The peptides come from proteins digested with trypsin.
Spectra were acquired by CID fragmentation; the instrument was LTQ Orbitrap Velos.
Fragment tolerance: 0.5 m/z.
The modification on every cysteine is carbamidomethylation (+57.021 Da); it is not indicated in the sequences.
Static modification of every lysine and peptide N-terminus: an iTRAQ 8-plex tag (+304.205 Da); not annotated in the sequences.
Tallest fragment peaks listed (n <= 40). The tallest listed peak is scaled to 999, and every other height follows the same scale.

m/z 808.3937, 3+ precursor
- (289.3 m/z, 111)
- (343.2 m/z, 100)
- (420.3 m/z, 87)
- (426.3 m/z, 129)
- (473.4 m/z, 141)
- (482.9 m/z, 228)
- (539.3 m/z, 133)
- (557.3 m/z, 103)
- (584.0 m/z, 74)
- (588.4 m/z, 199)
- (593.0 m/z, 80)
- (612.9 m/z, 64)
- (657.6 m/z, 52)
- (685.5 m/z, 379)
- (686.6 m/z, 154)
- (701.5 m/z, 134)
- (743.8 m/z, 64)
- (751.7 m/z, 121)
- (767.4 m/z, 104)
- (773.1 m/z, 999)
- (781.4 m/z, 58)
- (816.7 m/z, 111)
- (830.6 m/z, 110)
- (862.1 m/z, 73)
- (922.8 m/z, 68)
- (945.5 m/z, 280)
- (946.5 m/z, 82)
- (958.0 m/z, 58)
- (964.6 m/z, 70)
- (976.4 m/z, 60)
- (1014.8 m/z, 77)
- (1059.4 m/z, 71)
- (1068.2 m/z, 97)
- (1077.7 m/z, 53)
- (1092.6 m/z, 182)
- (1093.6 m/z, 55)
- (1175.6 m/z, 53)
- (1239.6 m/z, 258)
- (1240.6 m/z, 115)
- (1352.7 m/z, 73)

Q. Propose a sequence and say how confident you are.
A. {"DHQP[Oxidation]CIIFM[Oxidation]DEIDAIGGR": 0.85}

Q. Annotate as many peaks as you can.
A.
289.3	y3
343.2	b3++
420.3	b1
473.4	y5
557.3	b2
588.4	y6
593.0	b7++
685.5	b3
686.6	b3 isotope
701.5	y7
781.4	b4-NH3
830.6	y8
862.1	b11++
945.5	y9
946.5	y9 isotope
1068.2	b15++
1092.6	y10
1093.6	y10 isotope
1239.6	y11
1240.6	y11 isotope
1352.7	y12

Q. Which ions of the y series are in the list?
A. y3, y5, y6, y7, y8, y9, y10, y11 and y12.

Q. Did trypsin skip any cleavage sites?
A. None were missed.